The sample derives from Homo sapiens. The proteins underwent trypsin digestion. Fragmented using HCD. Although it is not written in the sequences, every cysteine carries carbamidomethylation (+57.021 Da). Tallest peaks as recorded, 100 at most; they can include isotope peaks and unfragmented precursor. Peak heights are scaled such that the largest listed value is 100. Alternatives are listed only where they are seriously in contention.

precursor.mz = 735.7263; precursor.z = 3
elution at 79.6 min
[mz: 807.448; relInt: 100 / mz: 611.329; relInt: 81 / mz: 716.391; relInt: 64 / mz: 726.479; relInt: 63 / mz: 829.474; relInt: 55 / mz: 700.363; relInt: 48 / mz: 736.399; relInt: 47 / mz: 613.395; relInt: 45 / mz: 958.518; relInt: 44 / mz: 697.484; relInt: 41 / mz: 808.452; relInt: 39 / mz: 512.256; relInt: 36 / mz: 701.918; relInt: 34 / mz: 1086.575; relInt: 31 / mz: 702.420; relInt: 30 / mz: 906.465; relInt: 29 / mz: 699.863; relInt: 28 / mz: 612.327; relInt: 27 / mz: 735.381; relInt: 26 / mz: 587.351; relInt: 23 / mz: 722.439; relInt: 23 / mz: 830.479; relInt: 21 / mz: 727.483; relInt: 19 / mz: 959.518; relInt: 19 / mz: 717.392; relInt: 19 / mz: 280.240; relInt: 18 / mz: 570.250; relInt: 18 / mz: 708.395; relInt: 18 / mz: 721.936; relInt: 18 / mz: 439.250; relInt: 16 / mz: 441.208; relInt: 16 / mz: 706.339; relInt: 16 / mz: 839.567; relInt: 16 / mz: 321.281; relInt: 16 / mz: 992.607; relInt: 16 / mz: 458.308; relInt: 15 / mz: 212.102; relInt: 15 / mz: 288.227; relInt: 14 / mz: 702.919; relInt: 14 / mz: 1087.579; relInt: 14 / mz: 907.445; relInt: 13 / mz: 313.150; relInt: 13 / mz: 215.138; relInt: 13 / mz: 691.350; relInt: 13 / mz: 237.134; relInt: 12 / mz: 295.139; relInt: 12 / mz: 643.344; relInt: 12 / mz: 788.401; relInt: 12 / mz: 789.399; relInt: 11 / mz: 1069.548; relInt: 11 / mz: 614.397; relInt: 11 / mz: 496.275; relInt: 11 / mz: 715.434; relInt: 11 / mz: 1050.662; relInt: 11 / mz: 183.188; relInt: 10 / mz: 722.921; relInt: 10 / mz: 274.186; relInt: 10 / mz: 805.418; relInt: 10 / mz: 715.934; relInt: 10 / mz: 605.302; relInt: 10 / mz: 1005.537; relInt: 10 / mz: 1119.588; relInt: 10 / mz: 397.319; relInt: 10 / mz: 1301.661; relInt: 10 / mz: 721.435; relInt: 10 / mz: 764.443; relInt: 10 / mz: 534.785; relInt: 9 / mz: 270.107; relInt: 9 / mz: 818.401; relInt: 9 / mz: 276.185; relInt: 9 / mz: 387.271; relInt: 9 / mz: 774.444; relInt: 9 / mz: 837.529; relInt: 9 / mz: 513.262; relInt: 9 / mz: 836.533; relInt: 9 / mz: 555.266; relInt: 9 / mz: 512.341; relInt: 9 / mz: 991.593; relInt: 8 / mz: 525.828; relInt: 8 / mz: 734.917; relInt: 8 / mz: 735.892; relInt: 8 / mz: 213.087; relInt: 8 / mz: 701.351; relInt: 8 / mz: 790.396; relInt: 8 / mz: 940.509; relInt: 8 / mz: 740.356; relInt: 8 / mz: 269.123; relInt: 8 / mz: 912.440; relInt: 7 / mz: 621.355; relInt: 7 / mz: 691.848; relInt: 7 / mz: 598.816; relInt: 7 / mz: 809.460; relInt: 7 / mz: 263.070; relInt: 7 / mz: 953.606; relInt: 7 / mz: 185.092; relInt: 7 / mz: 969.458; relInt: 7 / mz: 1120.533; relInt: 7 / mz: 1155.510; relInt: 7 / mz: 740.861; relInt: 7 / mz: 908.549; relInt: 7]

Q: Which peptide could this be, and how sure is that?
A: [Carbamyl]-FIAHVPVPSQQEIEEALVR
ID confidence: confident, 99%

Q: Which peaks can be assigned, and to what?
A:
807.448	b7
611.329	b5
716.391	y6
829.474	y7
958.518	y8
808.452	b7 iso1
512.256	b4
1086.575	y9
699.863	y12^2
612.327	b5 iso1
587.351	y5
830.479	y7 iso1
959.518	y8 iso1
717.392	y6 iso1
570.250	internal PSQQE
441.208	internal PSQQ
458.308	y4
1087.579	y9 iso1
313.150	internal PSQ
691.350	y12-NH3^2
295.139	internal PSQ-H2O
1069.548	y9-NH3
496.275	b9^2
274.186	y2
1119.588	b10
1301.661	y11
534.785	y9-H2O^2
387.271	y3
513.262	b4 iso1
940.509	y8-H2O
691.848	y12-NH3^2 iso1
598.816	y10-H2O^2
809.460	b7 iso2

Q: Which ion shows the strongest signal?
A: You are looking at b7 at m/z 807.448, which corresponds to the first 7 residues (FIAHVPV), charge 1+.

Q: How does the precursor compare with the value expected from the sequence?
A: Expected m/z 735.7269; deviation -0.9 ppm.

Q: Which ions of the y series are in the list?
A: y2, y3, y4, y5, y6, y7, y8, y9, y11 and y12.

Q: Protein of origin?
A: Pre-mRNA-splicing factor ISY1 homolog (ISY1, Q9ULR0), residues 239 to 257.